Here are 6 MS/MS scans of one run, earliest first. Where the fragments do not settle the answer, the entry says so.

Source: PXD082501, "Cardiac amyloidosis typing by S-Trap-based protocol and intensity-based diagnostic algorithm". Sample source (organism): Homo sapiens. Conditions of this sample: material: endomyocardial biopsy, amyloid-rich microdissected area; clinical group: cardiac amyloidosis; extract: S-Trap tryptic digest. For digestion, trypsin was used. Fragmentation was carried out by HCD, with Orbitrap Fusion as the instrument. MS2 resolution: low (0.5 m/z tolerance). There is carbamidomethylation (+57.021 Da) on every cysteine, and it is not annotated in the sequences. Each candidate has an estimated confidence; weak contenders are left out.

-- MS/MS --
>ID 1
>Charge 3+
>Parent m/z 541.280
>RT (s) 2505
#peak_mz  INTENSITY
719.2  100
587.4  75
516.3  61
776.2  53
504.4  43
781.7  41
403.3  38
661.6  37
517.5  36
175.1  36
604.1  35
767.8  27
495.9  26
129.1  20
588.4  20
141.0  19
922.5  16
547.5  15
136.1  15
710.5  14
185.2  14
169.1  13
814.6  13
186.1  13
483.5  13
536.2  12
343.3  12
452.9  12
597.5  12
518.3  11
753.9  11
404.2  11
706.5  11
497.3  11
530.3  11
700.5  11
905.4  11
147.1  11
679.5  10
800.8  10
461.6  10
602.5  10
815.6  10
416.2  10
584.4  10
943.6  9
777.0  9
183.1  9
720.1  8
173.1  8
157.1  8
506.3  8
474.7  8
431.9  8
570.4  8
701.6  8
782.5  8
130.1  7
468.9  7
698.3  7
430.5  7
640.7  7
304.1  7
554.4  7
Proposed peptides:
#1 ANDDLKENIAIVER and a sodium ion in place of a proton (+21.982 Da), position not fixed by the fragments (confidence 90%)
Peaks accounted for:
157.1  y1-H2O
169.1  b2-NH3
175.1  y1
304.1  y2
403.3  y3
404.2  y3 iso1
416.2  b4
452.9  b8-H2O^2
483.5  y8^2
516.3  y4
518.3  b9^2
547.5  y9^2
570.4  y5-NH3
587.4  y5
588.4  y5 iso1
604.1  y10^2
661.6  y11^2
700.5  y6
719.2  y12^2
776.2  y13^2
814.6  y7
922.5  b8

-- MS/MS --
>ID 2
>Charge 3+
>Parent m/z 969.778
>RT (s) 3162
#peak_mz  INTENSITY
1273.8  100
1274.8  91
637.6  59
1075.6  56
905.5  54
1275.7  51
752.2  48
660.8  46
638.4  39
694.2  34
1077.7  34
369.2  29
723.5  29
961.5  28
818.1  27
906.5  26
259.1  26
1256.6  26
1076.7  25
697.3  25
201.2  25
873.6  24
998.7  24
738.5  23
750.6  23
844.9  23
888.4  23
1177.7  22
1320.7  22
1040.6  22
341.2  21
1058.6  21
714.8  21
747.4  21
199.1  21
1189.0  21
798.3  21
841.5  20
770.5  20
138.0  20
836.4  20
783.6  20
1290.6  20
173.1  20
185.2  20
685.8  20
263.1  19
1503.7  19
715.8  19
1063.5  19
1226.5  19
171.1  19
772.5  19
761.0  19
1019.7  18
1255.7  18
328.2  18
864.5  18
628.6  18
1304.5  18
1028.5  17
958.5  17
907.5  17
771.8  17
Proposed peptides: no reliable match

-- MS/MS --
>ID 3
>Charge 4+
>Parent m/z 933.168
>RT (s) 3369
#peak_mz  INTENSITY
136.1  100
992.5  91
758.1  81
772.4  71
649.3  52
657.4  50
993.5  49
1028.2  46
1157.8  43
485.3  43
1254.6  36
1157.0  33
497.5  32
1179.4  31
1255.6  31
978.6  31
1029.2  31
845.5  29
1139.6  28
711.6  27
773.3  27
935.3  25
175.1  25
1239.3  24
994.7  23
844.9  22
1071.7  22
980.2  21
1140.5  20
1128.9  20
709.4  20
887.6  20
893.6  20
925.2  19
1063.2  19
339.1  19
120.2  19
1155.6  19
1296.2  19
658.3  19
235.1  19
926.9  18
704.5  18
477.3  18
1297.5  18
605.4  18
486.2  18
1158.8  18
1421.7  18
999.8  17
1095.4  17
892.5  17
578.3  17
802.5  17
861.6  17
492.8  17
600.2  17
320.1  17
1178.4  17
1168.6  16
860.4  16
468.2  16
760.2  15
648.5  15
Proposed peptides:
#1 GPQGHQGPAGPPGP(ox)P(ox)GPP(ox)GPP(ox)GVSGGGYDFGYDGDFYR (confidence 35%)
#2 GPQGHQGPAGPP(ox)GPP(ox)GPPGP(ox)P(ox)GVSGGGYDFGYDGDFYR (confidence 20%)
#3 GPQGHQGPAGPP(ox)GP(ox)P(ox)GPPGPP(ox)GVSGGGYDFGYDGDFYR (confidence 5%)
The site of the modification is ambiguous.
Peaks accounted for for the first candidate:
120.2  Imm-F
136.1  Imm-Y
175.1  y1
468.2  y7^2 or y3-NH3
477.3  b5
485.3  y3
486.2  y3 iso1
492.8  b11^2
600.2  y4
605.4  b6
657.4  y5
658.3  y5 iso1
709.4  y11^2
711.6  b16^2
760.2  b17^2
772.4  y6
773.3  y6 iso1
844.9  b19^2
887.6  b10
893.6  b20^2
935.3  y7
978.6  b22^2
992.5  y8
993.5  y8 iso1
1028.2  b23^2
1071.7  b24^2
1128.9  b26^2
1139.6  y9
1140.5  y9 iso1
1157.0  b27^2
1254.6  y10
1255.6  y10 iso1
1296.2  b29^2
1421.7  b16

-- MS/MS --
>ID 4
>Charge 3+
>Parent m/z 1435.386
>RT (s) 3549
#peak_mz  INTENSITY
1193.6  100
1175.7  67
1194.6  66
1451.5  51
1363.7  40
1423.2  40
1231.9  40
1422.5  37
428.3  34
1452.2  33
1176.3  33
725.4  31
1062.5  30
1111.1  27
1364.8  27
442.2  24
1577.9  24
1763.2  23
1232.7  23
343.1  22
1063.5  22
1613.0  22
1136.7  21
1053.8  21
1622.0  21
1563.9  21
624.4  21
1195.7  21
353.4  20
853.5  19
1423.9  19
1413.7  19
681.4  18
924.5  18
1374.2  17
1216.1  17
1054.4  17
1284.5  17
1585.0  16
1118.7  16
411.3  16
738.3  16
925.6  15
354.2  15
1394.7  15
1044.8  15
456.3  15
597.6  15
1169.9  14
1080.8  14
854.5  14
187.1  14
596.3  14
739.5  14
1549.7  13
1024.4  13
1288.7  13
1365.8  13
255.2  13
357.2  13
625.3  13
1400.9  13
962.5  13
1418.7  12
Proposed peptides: unassigned

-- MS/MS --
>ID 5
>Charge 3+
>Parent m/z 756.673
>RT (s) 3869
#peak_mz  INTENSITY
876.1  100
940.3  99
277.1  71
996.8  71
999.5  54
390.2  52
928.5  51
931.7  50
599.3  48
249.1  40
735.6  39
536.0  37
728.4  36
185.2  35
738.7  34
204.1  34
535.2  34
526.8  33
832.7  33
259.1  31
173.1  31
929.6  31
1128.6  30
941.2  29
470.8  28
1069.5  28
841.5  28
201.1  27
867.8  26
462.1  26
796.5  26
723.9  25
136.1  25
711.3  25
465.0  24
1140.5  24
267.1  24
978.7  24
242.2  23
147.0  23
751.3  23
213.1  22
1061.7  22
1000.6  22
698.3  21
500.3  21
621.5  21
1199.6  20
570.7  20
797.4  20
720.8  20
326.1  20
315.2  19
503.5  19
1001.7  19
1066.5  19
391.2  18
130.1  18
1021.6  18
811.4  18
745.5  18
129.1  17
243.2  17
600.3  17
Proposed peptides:
#1 M(ox)ELQSALEEAEASLEHEEGK, carrying a sodium ion in place of a proton (+21.982 Da) at an undetermined site (confidence 90%)
Peaks accounted for:
129.1  y1-H2O
147.0  y1
204.1  y2
249.1  a2
259.1  b2-H2O
277.1  b2
315.2  y3-H2O
390.2  b3
391.2  b3 iso1
465.0  y8^2
500.3  b4-H2O or y9^2
570.7  b10^2
599.3  y5
711.3  y6-NH3
728.4  y6
832.7  y15^2
841.5  y7
876.1  y16^2
928.5  y8
929.6  y8 iso1
940.3  y17^2
996.8  y18^2
999.5  y9
1000.6  y9 iso1
1061.7  b19^2
1069.5  b9
1128.6  y10
1140.5  b10
1199.6  y11

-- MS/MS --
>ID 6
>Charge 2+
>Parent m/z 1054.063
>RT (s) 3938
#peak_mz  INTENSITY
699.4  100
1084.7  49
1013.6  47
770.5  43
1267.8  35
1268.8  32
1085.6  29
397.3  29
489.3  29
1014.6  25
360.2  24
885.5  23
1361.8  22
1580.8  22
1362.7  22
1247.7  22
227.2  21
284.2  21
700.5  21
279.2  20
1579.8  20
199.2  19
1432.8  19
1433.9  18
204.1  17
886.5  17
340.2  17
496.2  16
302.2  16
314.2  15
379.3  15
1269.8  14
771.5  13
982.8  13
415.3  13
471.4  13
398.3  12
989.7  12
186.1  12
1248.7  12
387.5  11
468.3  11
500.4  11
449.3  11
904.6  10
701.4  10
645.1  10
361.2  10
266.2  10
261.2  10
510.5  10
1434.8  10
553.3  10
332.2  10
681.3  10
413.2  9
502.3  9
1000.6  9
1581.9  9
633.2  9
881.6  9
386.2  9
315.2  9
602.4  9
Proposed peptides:
#1 LLSTLFANYAGADAPIEK(fo)GK (confidence 90%)
Peaks accounted for:
186.1  y2-H2O
199.2  a2
204.1  y2
227.2  b2
314.2  b3
360.2  y3
397.3  b4-H2O
415.3  b4
471.4  y4-H2O
489.3  y4
500.4  a5
602.4  y5
699.4  y6
700.5  y6 iso1
770.5  y7
771.5  y7 iso1
885.5  y8
886.5  y8 iso1
1013.6  y10
1014.6  y10 iso1
1084.7  y11
1085.6  y11 iso1
1247.7  y12
1248.7  y12 iso1
1361.8  y13
1362.7  y13 iso1
1432.8  y14
1433.9  y14 iso1
1579.8  y15
1580.8  y15 iso1